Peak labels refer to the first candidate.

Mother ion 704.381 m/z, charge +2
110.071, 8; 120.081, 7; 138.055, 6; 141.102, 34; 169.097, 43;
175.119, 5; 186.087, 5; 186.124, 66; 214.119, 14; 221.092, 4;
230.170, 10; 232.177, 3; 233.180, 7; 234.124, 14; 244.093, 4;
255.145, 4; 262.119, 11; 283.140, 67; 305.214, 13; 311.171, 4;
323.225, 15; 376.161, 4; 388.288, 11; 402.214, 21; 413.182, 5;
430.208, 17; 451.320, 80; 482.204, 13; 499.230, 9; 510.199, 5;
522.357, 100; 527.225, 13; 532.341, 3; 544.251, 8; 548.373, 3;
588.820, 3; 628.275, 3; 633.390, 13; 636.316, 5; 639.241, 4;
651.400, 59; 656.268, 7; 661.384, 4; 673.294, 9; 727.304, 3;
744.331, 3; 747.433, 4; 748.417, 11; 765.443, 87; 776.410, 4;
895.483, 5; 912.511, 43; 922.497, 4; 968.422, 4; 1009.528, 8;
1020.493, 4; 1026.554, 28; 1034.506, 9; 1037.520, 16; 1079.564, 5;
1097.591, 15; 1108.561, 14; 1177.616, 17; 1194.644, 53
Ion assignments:
mz,ion
451.320,y1
522.357,y2
651.400,y3
765.443,y4
912.511,y5
1026.554,y6
1097.591,y7
1194.644,y8
214.119,b2
311.171,b3
633.390,y3-H2O
747.433,y4-H2O
748.417,y4-NH3
895.483,y5-NH3
1009.528,y6-NH3
1177.616,y8-NH3
588.820,y8-H2O^2+
186.124,a2
141.102,internal-PA-CO
169.097,internal-PA
186.087,internal-AN
234.124,internal-NF-CO
244.093,internal-NE
262.119,internal-NF
283.140,internal-PAN
376.161,internal-NFN
430.208,internal-PANF
544.251,internal-PANFN
673.294,internal-PANFNE
120.081,Imm-F
305.214,cleaved tag
Best hit: NVPANFNEAK(tmtpro)
Posterior probability: 0.99
Monoisotopic mass: 1406.7479 Da | Share of listed intensity explained: 79% | Cleavages seen: 8 of 9 | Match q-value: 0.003 | Order not fixed by the main ion series: N1-V2

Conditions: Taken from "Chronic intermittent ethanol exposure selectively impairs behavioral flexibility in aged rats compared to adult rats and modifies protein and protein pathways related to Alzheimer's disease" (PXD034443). Organism(s): Rattus norvegicus. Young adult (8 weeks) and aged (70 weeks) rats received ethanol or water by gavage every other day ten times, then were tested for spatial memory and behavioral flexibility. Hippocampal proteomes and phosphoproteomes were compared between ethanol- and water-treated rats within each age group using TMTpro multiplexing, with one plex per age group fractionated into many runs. Conditions of this sample: material: hippocampus; time: aged (70 weeks old at start); tmt mix: ethanol gavage and water gavage rats; fraction: 15. Protease: trypsin. The data come from Q Exactive HF.